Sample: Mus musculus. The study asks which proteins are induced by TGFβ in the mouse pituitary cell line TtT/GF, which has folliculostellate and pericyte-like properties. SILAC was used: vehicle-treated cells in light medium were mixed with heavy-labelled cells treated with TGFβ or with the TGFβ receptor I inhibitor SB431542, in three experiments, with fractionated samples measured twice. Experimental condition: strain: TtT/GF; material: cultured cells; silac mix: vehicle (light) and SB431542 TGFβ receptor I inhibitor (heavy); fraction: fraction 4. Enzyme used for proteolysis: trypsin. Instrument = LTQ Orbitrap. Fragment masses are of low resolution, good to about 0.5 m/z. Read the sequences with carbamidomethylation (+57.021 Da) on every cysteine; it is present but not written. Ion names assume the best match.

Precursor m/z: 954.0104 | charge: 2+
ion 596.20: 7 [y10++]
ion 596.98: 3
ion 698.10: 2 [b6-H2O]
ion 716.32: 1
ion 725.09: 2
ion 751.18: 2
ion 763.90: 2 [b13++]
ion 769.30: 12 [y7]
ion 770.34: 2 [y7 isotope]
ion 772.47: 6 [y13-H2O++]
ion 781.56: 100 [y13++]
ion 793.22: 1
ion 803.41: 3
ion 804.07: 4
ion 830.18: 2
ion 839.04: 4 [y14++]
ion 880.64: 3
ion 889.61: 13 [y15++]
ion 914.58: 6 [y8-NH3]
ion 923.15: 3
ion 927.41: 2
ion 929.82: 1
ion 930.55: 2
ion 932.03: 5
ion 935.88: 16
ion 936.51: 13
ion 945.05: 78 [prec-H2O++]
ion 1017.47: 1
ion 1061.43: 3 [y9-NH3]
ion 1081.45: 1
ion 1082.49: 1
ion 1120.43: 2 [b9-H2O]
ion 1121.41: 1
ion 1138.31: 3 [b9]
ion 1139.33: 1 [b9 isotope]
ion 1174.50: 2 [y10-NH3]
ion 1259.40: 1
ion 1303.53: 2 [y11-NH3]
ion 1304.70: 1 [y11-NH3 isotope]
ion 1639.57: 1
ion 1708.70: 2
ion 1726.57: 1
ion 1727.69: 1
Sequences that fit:
- ETDLQELFR[Label:13C(6)]PFGSISR[Label:13C(6)] 99%
Modified residues: a heavy SILAC label on R9 and a heavy SILAC label on R16; Chemical formula: C72[13C]12H131N23O27; Monoisotopic mass: 1905.9987 Da; Bonds covered: 6 of 15; From protein: Eukaryotic translation initiation factor 3 subunit G (Eif3g, Q9Z1D1); Position in protein: 252-267; Protein's organism: Mus musculus; Order not fixed by the main ion series: L4-E6, L7-R9, P10-S13, I14-R16